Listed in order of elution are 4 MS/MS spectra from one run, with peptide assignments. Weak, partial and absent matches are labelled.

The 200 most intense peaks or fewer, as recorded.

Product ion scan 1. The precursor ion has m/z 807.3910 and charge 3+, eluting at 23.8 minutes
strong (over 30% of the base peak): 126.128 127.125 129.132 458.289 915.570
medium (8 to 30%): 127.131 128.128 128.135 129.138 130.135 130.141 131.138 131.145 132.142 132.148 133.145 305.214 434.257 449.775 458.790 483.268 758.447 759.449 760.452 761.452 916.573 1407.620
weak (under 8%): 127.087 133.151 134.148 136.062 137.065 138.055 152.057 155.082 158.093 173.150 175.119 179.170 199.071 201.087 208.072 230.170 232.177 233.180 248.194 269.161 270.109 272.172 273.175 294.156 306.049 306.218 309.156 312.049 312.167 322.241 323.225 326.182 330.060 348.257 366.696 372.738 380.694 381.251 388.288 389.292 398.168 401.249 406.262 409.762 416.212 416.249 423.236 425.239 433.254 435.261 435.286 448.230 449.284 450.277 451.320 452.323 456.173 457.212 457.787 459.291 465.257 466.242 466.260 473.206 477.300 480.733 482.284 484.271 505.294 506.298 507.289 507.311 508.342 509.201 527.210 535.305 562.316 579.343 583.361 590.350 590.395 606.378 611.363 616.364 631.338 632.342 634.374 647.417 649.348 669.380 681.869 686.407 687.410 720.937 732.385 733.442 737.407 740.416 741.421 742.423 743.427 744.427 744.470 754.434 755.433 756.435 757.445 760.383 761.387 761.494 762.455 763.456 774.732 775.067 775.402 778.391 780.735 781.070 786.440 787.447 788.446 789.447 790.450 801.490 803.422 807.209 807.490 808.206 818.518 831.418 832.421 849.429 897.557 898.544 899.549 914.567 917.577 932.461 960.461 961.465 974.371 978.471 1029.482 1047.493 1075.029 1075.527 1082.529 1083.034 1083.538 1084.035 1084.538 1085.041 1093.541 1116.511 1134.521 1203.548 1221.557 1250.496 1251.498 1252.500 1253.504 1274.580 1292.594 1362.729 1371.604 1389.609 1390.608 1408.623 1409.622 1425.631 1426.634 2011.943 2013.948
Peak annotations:
451.320: y1 +K[TMTpro]
761.494: y4 +PGR
381.251: y4²⁺
818.518: y5 +G
409.762: y5²⁺
915.570: y6 +P
458.289: y6²⁺
434.257: b1 +[TMTpro]-E
505.294: b2 +A
562.316: b3 +G
649.348: b4 +S
778.391: b5 +E
849.429: b6 +A
978.471: b7 +E
590.395: y2-NH3
647.417: y3-NH3
744.470: y4-NH3
372.738: y4-NH3²⁺
801.490: y5-NH3
401.249: y5-NH3²⁺
898.544: y6-NH3
449.775: y6-NH3²⁺
507.289: y7-NH3²⁺
631.338: b4-H2O
760.383: b5-H2O
831.418: b6-H2O
960.461: b7-H2O
1047.493: b8-H3PO4
1134.521: b9-H3PO4
1221.557: b10-H3PO4
1292.594: b11-H3PO4
1407.620: b12-H3PO4
406.262: a1
477.300: a2
774.732: parent-H3PO4³⁺
127.087: internal-PG-CO
155.082: internal-PG
201.087: internal-EA
270.109: internal-DPG
309.156: internal-PGPG
465.257: internal-PGPGR
305.214: whole tag
126.128: reporter
127.125: reporter
127.131: reporter
128.128: reporter
128.135: reporter
129.132: reporter
129.138: reporter
130.135: reporter
130.141: reporter
131.138: reporter
131.145: reporter
132.142: reporter
132.148: reporter
133.145: reporter
133.151: reporter
134.148: reporter
306.218: whole tag 13C
435.261: b1 13C
450.277: y6-NH3²⁺ 13C
452.323: y1 13C
458.790: y6²⁺ 13C
459.291: y6²⁺ 13C2
466.260: internal-PGPGR 13C
506.298: b2 13C
632.342: b4-H2O 13C
761.387: b5-H2O 13C
775.067: parent-H3PO4³⁺ 13C
775.402: parent-H3PO4³⁺ 13C2
832.421: b6-H2O 13C
899.549: y6-NH3 13C
916.573: y6 13C
917.577: y6 13C2
961.465: b7-H2O 13C
1408.623: b12-H3PO4 13C
1409.622: b12-H3PO4 13C2
Top hit: [TMTpro]-EAGSEAES[Phospho]SSADPGPGRK[TMTpro]
Posterior probability: 40%
Other contenders: [TMTpro]-EAGSEAESSS[Phospho]ADPGPGRK[TMTpro] (confidence 20%); [TMTpro]-EAGSEAESS[Phospho]SADPGPGRK[TMTpro] (confidence 20%); [TMTpro]-EAGS[Phospho]EAESSSADPGPGRK[TMTpro] (confidence 15%)
Source protein: Ribosomal RNA processing protein 1 homolog A (Rrp1, P56183) | Measured neutral mass: 2419.151 Da

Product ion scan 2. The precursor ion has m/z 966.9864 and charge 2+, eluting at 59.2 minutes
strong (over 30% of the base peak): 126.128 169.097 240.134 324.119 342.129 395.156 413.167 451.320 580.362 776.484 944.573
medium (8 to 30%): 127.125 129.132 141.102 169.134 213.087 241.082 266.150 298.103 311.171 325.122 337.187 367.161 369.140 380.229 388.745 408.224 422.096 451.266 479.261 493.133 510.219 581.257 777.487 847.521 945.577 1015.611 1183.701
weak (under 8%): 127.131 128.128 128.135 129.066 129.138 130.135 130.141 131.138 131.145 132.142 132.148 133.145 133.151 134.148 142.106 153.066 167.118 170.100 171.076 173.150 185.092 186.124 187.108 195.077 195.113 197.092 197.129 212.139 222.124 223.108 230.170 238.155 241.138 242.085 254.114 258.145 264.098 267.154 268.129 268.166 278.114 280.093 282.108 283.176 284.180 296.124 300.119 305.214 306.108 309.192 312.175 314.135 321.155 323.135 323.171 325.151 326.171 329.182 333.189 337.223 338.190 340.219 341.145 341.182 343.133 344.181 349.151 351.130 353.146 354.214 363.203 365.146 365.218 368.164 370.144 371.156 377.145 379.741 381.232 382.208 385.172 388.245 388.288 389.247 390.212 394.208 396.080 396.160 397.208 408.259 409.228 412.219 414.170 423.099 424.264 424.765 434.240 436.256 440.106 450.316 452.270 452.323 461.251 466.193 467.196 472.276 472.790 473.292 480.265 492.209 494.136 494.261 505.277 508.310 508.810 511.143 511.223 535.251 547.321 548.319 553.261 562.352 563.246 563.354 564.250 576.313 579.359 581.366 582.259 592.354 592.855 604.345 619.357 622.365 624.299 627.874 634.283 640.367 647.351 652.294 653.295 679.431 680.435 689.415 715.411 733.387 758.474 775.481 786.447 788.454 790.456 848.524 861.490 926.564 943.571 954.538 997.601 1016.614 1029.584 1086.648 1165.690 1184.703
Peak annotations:
451.320: y1 +K[TMTpro]
580.362: y2 +E
679.431: y3 +V
776.484: y4 +P
847.521: y5 +A
944.573: y6 +P
1015.611: y7 +A
1086.648: y8 +A
1183.701: y9 +P
592.354: y9²⁺
627.874: y10²⁺ +A
440.106: b3 +[Acetyl]-S[Phospho]ET
511.143: b4 +A
562.352: y2-H2O
758.474: y4-H2O
926.564: y6-H2O
997.601: y7-H2O
1165.690: y9-H2O
619.357: y10-NH3²⁺
241.082: b2-H3PO4
342.129: b3-H3PO4
422.096: b3-H2O
413.167: b4-H3PO4
493.133: b4-H2O
510.219: b5-H3PO4
581.257: b6-H3PO4
652.294: b7-H3PO4
240.134: internal-APA
266.150: internal-PAP
268.166: internal-APV
311.171: internal-APAA
326.171: internal-PVE
337.187: internal-PAAP
341.182: internal-TAPA
365.218: internal-PAPV
397.208: internal-APVE
408.224: internal-PAAPA
479.261: internal-PAAPAA
494.261: internal-PAPVE
505.277: internal-PAAPAP
305.214: whole tag
126.128: reporter
127.125: reporter
127.131: reporter
128.128: reporter
128.135: reporter
129.132: reporter
129.138: reporter
130.135: reporter
130.141: reporter
131.138: reporter
131.145: reporter
132.142: reporter
132.148: reporter
133.145: reporter
133.151: reporter
134.148: reporter
241.138: internal-APA 13C
242.085: b2-H3PO4 13C
267.154: internal-PAP 13C
312.175: internal-APAA 13C
338.190: internal-PAAP 13C
343.133: b3-H3PO4 13C
409.228: internal-PAAPA 13C
414.170: b4-H3PO4 13C
423.099: b3-H2O 13C
452.323: y1 13C
480.265: internal-PAAPAA 13C
494.136: b4-H2O 13C
511.223: b5-H3PO4 13C
563.354: y2-H2O 13C
581.366: y2 13C
582.259: b6-H3PO4 13C
592.855: y9²⁺ 13C
653.295: b7-H3PO4 13C
680.435: y3 13C
777.487: y4 13C
848.524: y5 13C
945.577: y6 13C
1016.614: y7 13C
1184.703: y9 13C
Top hit: [Acetyl]-S[Phospho]ETAPAAPAAPAPVEK[TMTpro]
Posterior probability: 90%
Other contenders: [Acetyl]-SET[Phospho]APAAPAAPAPVEK[TMTpro] (confidence 10%)
Molecular formula: C76[13C]7H135N18[15N]2O30P | Bond coverage: 12 of 15 | Source protein: Histone H1.3 (H1-3, P43277) | Measured neutral mass: 1931.958 Da

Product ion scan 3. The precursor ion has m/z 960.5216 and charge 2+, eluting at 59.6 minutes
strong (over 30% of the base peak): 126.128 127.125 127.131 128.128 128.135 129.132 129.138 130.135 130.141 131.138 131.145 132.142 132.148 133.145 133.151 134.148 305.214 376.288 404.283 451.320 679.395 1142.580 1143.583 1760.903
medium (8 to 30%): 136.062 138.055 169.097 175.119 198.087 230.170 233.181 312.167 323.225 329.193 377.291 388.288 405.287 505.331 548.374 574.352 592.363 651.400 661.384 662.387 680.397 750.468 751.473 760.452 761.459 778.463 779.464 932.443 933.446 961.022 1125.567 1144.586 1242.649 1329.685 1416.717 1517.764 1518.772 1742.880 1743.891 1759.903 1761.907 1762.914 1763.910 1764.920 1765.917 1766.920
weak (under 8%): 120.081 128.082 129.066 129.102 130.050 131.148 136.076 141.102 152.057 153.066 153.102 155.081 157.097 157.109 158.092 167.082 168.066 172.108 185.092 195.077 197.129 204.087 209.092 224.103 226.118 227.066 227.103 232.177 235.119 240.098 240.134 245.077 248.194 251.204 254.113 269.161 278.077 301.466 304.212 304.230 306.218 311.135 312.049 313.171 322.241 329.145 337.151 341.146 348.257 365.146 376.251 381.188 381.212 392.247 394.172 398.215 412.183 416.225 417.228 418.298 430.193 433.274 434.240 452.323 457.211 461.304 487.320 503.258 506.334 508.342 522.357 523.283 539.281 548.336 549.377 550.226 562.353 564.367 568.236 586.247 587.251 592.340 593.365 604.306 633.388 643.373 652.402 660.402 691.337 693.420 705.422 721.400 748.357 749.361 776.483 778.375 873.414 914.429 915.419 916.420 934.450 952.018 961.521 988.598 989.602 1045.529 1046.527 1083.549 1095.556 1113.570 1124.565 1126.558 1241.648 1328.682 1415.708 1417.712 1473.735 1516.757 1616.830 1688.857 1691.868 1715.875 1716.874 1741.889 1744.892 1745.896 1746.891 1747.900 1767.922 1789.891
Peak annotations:
175.119: y1 +R
691.337: y7
748.357: y8 +G
932.443: y10 +PS
1045.529: y11 +L
1142.580: y12 +P
1241.648: y13 +V
1328.682: y14 +S
1415.708: y15 +S
1516.757: y16 +T
404.283: b1 +[TMTpro]-V
505.331: b2 +T
592.363: b3 +S
679.395: b4 +S
778.463: b5 +V
988.598: b7 +PL
157.109: y1-H2O
158.092: y1-NH3
914.429: y10-H2O
915.419: y10-NH3
1124.565: y12-H2O
487.320: b2-H2O
574.352: b3-H2O
661.384: b4-H2O
760.452: b5-H2O
376.288: a1
564.367: a3
651.400: a4
750.468: a5
305.214: whole tag
126.128: reporter
127.125: reporter
127.131: reporter
128.128: reporter
128.135: reporter
129.132: reporter
129.138: reporter
130.135: reporter
130.141: reporter
131.138: reporter
131.145: reporter
131.148: reporter
132.142: reporter
132.148: reporter
133.145: reporter
133.151: reporter
134.148: reporter
306.218: whole tag 13C
377.291: a1 13C
405.287: b1 13C
506.334: b2 13C
593.365: b3 13C
652.402: a4 13C
662.387: b4-H2O 13C
680.397: b4 13C
749.361: y8 13C
751.473: a5 13C
761.459: b5-H2O 13C
779.464: b5 13C
933.446: y10 13C
934.450: y10 13C2
989.602: b7 13C
1046.527: y11 13C
Top hit: [TMTpro]-VTSSVPLPSGGTSSPSR
Posterior probability: 99%
Molecular formula: C75[13C]7H139N21[15N]2O29 | Bond coverage: 10 of 16 | Source protein: Sorting nexin-17 (Snx17, Q8BVL3) | Measured neutral mass: 1919.029 Da

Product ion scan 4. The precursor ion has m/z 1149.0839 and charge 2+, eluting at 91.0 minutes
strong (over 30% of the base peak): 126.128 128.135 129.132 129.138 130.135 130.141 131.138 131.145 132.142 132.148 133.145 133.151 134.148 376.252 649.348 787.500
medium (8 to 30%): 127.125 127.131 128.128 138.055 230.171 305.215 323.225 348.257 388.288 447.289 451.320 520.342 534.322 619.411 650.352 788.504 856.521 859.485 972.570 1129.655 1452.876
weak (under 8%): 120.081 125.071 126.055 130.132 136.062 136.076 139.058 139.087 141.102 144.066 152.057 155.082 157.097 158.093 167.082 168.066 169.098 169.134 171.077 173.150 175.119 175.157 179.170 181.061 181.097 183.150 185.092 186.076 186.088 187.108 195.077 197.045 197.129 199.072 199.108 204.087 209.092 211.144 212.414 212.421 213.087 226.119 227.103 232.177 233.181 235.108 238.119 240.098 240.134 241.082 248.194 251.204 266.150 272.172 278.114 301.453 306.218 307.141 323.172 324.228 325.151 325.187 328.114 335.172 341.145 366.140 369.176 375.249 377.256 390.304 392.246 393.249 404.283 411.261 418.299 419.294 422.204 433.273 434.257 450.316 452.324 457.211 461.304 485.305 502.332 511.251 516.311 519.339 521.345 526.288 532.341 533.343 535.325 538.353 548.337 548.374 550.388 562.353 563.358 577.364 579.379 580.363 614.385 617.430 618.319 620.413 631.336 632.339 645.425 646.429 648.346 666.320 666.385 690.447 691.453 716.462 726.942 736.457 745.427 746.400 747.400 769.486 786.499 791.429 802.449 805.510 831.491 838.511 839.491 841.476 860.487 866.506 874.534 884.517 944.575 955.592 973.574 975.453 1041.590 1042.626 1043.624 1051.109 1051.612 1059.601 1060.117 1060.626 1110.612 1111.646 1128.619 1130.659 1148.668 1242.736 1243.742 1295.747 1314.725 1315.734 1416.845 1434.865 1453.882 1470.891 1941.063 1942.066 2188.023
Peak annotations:
451.320: y1 +K[TMTpro]
618.319: y2 +S[Phospho]
376.252: b1 +[TMTpro]-A
447.289: b2 +A
534.322: b3 +S
649.348: b4 +D
746.400: b5 +P
859.485: b6 +L
972.570: b7 +L
1059.601: b8 +S
520.342: y2-H3PO4
619.411: y3-H3PO4
690.447: y4-H3PO4
787.500: y5-H3PO4
874.534: y6-H3PO4
516.311: b3-H2O
631.336: b4-H2O
841.476: b6-H2O
1041.590: b8-H2O
1128.619: b9-H3PO4
1314.725: b11-H3PO4
348.257: a1
419.294: a2
831.491: a6
944.575: a7
141.102: internal-PA-CO
157.097: internal-SP-CO
167.082: internal-SP-H2O
169.098: internal-PA
183.150: internal-PL-CO
185.092: internal-SP
187.108: internal-VS
211.144: internal-PL
213.087: internal-DP
324.228: internal-PLL
411.261: internal-PLLS
305.215: whole tag
126.128: reporter
127.125: reporter
127.131: reporter
128.128: reporter
128.135: reporter
129.132: reporter
129.138: reporter
130.132: reporter
130.135: reporter
130.141: reporter
131.138: reporter
131.145: reporter
132.142: reporter
132.148: reporter
133.145: reporter
133.151: reporter
134.148: reporter
306.218: whole tag 13C
377.256: b1 13C
452.324: y1 13C
521.345: y2-H3PO4 13C
535.325: b3 13C
620.413: y3-H3PO4 13C
632.339: b4-H2O 13C
650.352: b4 13C
691.453: y4-H3PO4 13C
747.400: b5 13C
788.504: y5-H3PO4 13C
860.487: b6 13C
973.574: b7 13C
1315.734: b11-H3PO4 13C
Top hit: [TMTpro]-AASDPLLSS[Phospho]VSPAVS[Phospho]K[TMTpro]
Posterior probability: 70%
Other contenders: [TMTpro]-AASDPLLSSVS[Phospho]PAVS[Phospho]K[TMTpro] (confidence 10%); [TMTpro]-AASDPLLS[Phospho]SVSPAVS[Phospho]K[TMTpro] (confidence 10%)
Source protein: Transcription factor E3 (Tfe3, Q64092) | Measured neutral mass: 2296.153 Da

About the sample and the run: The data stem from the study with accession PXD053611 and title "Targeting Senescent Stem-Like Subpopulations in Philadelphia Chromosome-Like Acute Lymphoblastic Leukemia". The sample under study is from Mus musculus. The study looks for mechanisms of therapeutic escape in CRLF2-rearranged Ph-like acute lymphoblastic leukemia patient-derived xenografts treated in vivo with the JAK inhibitor ruxolitinib. Leukemia cells harvested at five treatment timepoints from two xenograft models were combined in one TMT16 phosphoproteomics pool. The pool was fractionated, and each run is one fraction. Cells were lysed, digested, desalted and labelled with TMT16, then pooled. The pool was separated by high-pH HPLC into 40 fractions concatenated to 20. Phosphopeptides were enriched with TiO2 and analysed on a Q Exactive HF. Recorded for this sample: run type: fraction series; material: leukemia cells from xenograft; health: CRLF2-rearranged Ph-like B-cell acute lymphoblastic leukemia; treatment: ruxolitinib in vivo; extract: TiO2 phosphopeptide enrichment; mixed channels: ruxolitinib 0, 3, 7, 28, 56 days in two xenograft models; fraction: 17. Proteins were cut into peptides with trypsin. Note that the data were acquired on Q Exactive HF with HCD fragmentation.